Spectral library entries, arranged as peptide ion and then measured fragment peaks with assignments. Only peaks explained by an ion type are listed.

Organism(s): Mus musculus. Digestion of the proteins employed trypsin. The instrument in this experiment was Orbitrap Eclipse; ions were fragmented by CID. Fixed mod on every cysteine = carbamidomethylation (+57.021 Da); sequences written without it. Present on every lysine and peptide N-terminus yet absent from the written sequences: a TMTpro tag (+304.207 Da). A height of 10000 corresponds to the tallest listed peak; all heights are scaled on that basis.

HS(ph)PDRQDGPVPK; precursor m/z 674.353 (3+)
440.241 453 "b5-H3PO4²⁺"
442.273 980 "b1"
451.319 800 "y1"
489.228 430 "b5²⁺"
511.294 4192 "b2-H3PO4"
548.372 7363 "y2"
561.783 10000 "b7-H3PO4²⁺"
590.295 977 "b8-H3PO4²⁺"
591.849 610 "y8-H2O²⁺"
600.854 3862 "y8²⁺"
610.772 5054 "b7²⁺"
688.355 2722 "b10-H3PO4²⁺"
697.887 827 "y10-H2O²⁺"
706.893 7769 "y10²⁺"
723.370 869 "b4-H3PO4"
737.343 2769 "b10²⁺"
744.492 570 "y4"
790.393 665 "y11²⁺"
801.514 8271 "y5"
821.351 1188 "b4"
916.540 331 "y6"
1122.559 571 "b7-H3PO4"
1375.701 461 "b10-H3PO4"
Estimated probability: 99%

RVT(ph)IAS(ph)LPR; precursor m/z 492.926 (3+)
272.171 1541 "y2"
322.214 10000 "b3-H3PO4²⁺"
371.202 2064 "b3²⁺"
378.755 6329 "b4-H3PO4²⁺"
385.255 1829 "y3"
414.274 1507 "b5-H3PO4²⁺"
454.273 2645 "y4-H3PO4"
497.772 1099 "b6-H3PO4²⁺"
525.314 2804 "y5-H3PO4"
554.315 4061 "b7-H3PO4²⁺"
638.397 4122 "y6-H3PO4"
Estimated probability: 99%

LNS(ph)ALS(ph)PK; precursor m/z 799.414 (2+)
418.297 860 "b1"
451.319 2160 "y1"
532.341 792 "b2"
548.372 10000 "y2"
601.362 1400 "b3-H3PO4"
617.393 984 "y3-H3PO4"
672.399 1107 "b4-H3PO4"
697.358 890 "y3-H2O"
715.373 802 "y3"
730.477 694 "y4-H3PO4"
790.409 2113 "precursor-H2O²⁺"
883.460 2113 "b5"
899.492 530 "y5"
952.482 7688 "b6-H3PO4"
1049.540 505 "b7-H3PO4"
Estimated probability: 99%